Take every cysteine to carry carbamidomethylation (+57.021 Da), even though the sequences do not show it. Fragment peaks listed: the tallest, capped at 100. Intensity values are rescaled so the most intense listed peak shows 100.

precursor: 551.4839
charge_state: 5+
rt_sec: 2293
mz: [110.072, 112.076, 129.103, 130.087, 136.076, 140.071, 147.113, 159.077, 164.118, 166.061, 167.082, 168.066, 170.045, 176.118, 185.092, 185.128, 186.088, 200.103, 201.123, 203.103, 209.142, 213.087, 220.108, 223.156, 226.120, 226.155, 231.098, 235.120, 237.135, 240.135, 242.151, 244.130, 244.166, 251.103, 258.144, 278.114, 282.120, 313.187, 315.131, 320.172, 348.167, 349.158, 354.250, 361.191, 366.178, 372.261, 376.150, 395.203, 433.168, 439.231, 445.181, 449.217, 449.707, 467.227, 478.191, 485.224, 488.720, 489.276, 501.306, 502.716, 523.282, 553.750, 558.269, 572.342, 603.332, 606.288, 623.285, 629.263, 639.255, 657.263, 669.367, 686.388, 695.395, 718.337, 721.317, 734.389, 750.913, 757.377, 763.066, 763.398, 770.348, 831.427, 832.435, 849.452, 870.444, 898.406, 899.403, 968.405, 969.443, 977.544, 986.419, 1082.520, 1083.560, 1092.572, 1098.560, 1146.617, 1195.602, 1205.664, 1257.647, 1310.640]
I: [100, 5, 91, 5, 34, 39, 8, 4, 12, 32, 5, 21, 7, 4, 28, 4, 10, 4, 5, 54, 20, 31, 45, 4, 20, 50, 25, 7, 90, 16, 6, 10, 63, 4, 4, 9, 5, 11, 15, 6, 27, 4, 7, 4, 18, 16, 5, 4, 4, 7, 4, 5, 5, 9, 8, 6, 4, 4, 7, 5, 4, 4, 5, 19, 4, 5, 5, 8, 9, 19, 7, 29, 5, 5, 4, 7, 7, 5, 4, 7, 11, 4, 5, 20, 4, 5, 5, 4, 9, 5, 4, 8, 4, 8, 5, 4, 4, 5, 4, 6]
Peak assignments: {"147.113": "y1", "244.166": "y2", "372.261": "y3", "501.306": "y4", "572.342": "y5", "686.388": "y6", "849.452": "y7", "977.544": "y8", "489.276": "y8++", "1092.572": "y9", "1205.664": "y10", "603.332": "y10++", "695.395": "y12++", "763.066": "y20+++", "231.098": "b2", "467.227": "b4", "899.403": "b8", "986.419": "b9", "718.337": "b13++", "831.427": "b15++", "129.103": "y1-H2O", "130.087": "y1-NH3", "226.155": "y2-H2O", "354.250": "y3-H2O", "242.151": "y4-H2O++", "669.367": "y6-NH3", "832.435": "y7-NH3", "750.913": "y13-NH3++", "213.087": "b2-H2O", "449.217": "b4-H2O", "968.405": "b9-H2O", "1082.520": "b19-H2O++", "203.103": "a2", "439.231": "a4", "282.120": "int(GSH)", "313.187": "int(IQA)", "315.131": "int(NAE)", "348.167": "int(EVH-H2O)", "366.178": "int(EVH)", "376.150": "int(PDY)", "395.203": "int(GSHI)", "657.263": "int(PDYGSH)", "110.072": "imm. H", "136.076": "imm. Y", "763.398": "y20+++ isotope"}
Proposed peptides:
1) TEVHPDYGSHIQALLDKYNAEKPK, 99%
Formula: C123H189N33O39 | Calculated monoisotopic mass: 2752.3820 Da | Precursor error: +0.4 ppm | Intensity explained: 58% | Backbone bonds with an ion: 16 of 23 | Measured neutral mass: 2752.383 Da

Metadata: The sample was sourced from Homo sapiens. The technique used to fragment the peptides was HCD.